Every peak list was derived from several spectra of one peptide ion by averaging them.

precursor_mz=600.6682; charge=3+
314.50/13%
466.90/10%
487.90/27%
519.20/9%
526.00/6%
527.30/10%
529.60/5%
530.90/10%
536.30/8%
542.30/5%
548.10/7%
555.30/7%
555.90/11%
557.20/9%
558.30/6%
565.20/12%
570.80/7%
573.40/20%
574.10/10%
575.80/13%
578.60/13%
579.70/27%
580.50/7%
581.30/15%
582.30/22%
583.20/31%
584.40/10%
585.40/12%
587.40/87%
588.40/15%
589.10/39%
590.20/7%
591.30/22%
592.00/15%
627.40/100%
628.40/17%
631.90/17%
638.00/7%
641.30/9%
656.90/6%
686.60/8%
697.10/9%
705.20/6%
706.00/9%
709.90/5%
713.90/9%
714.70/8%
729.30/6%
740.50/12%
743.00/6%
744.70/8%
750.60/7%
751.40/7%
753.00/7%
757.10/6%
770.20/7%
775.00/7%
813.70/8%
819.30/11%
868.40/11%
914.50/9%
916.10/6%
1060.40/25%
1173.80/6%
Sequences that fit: {"FLENSEVLQLPELIR": 0.99}
Formula: C82H134N20O25 | Calculated monoisotopic mass: 1798.9829 Da | Backbone bonds with an ion: 8 of 14
Ions assigned: y5^2+ = 314.50, b8^2+ = 466.90, b9^2+ = 530.90, b10^2+ = 587.40, b5 = 591.30, y5 = 627.40, y5 isotope = 628.40, y12-18^2+ = 697.10, y12^2+ = 706.00, y6 = 740.50, b13^2+ = 757.10, b14^2+ = 813.70, b7 = 819.30, y7 = 868.40, b8-18 = 914.50, b9 = 1060.40

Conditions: The material is from Schizosaccharomyces pombe. Fragmentation: CID. MS2 resolution: low (0.5 m/z tolerance).